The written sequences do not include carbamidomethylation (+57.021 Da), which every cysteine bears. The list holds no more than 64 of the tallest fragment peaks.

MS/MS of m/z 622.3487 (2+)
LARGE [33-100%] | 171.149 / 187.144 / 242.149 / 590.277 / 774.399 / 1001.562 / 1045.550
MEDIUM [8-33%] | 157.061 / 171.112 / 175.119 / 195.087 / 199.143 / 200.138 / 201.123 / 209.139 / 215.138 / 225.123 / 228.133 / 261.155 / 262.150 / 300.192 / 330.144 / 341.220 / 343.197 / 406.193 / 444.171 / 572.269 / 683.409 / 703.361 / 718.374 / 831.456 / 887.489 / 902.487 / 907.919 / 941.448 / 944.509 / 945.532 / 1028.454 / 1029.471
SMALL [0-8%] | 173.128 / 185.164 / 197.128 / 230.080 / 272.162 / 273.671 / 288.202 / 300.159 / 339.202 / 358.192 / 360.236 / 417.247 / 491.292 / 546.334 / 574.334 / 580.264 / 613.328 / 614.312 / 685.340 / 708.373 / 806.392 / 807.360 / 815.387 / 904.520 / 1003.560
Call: VVTGIALPSGSDK, 0.99
Mods: none | Molecular formula: C54H94N14O19 | Monoisotopic mass: 1242.6820 Da | Cleavages seen: 7 of 12 | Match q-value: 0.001 | Observed mass: 1242.683 Da
Explained peaks: 590.277 [y6], 171.149 [a2], 1045.550 [y11], 242.149 [int GIA], 774.399 [y8], 199.143 [b2], 703.361 [y7], 944.509 [y10], 572.269 [y6-H2O], 343.197 [int TGIA], 444.171 [int PSGSD], 300.192 [b3], 887.489 [y9], 406.193 [y4], 339.202 [b4-H2O], 272.162 [int TGI]

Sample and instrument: The sample derives from Nicotiana benthamiana. Experimental condition: material: leaf. Digestion enzyme: trypsin. For these measurements the instrument was Q Exactive and fragmentation was done by HCD.